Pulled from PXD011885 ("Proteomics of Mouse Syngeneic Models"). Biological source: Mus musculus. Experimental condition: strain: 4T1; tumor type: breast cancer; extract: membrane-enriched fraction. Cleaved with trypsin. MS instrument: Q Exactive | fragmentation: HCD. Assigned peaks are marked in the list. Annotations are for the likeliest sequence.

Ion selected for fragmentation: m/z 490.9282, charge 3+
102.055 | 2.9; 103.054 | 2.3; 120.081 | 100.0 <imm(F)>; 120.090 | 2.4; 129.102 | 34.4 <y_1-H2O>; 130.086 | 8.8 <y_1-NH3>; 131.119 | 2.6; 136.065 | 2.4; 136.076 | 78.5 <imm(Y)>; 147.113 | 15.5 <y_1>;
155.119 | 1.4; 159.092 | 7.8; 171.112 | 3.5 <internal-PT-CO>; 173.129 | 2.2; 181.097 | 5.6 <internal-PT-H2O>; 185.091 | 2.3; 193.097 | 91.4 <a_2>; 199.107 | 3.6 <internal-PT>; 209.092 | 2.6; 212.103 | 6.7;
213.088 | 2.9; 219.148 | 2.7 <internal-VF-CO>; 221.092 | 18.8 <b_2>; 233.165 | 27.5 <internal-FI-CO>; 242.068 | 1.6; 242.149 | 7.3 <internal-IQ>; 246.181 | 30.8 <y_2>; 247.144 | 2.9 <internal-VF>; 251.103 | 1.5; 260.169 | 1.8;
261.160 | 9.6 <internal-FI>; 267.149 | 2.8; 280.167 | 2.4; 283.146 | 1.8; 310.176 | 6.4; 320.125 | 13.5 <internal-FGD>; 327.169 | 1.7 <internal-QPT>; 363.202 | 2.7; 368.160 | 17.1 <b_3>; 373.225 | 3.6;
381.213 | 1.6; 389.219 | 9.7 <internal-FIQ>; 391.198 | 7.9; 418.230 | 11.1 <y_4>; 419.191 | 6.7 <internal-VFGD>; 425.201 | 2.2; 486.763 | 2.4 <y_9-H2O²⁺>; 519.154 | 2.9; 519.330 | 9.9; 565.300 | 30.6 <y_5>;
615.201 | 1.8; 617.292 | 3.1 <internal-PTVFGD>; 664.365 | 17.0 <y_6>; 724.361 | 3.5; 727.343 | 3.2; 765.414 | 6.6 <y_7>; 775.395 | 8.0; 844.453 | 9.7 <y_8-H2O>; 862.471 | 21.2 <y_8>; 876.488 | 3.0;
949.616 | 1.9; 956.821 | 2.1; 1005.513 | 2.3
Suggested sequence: GYFIQPTVFGDVK
Estimated confidence: 99%
Chemical formula: C71H103N15O19
Error: +5.0 ppm
Share of listed intensity explained: 84%
Species: Mus musculus
Residues the ladder does not order: G1-Y2, I4-Q5, G10-D11